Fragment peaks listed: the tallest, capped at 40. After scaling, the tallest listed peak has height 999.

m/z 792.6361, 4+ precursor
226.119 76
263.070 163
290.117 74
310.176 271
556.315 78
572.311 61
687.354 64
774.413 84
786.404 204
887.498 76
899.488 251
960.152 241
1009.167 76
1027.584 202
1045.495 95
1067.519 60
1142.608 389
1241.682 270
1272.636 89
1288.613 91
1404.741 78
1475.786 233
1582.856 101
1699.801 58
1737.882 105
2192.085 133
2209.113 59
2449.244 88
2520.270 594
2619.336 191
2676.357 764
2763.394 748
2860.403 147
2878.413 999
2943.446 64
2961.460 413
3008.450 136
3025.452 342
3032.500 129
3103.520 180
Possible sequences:
- AAM(ox)DSGVATRPIEDFDAYVDKLTEFVYK [99%]
PTMs: oxidation on M3
Formula: C142H215N33O47S
Precursor mass error: -0.5 ppm
Bonds covered: 18 of 27
Order not fixed by the main ion series: T9-R10, P11-D14, F15-D16, T23-E24, F25-V26, Y27-K28
Peak identities:
  226.119 b3-CH4SO
  263.070 internal M(ox)D
  290.117 b3
  310.176 y2
  556.315 y4
  786.404 y6
  899.488 y7
  960.152 y25+++
  1027.584 y8
  1142.608 y9
  1241.682 y10
  1404.741 y11
  1475.786 y12
  1699.801 b17-CH4SO
  1737.882 y14
  2192.085 y18
  2449.244 y20
  2520.270 y21
  2619.336 y22
  2676.357 y23
  2763.394 y24
  2860.403 y25-H2O
  2878.413 y25
  2961.460 y26-CH4SO
  3008.450 y26-NH3
  3025.452 y26
  3032.500 y27-CH4SO

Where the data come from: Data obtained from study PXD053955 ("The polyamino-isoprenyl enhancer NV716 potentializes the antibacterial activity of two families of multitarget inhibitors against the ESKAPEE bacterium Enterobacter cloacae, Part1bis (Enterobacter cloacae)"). The sample was obtained from Enterobacter cloacae. Recorded for this sample: strain: ATCC 23355; material: cell lysate; extract: streptavidin enrichment of click-labelled proteins. Protease used: trypsin. Mass spectrometer used: Q Exactive Plus. These are deconvoluted peaks, so an ion of higher charge, the precursor included, can appear at its 1+ m/z.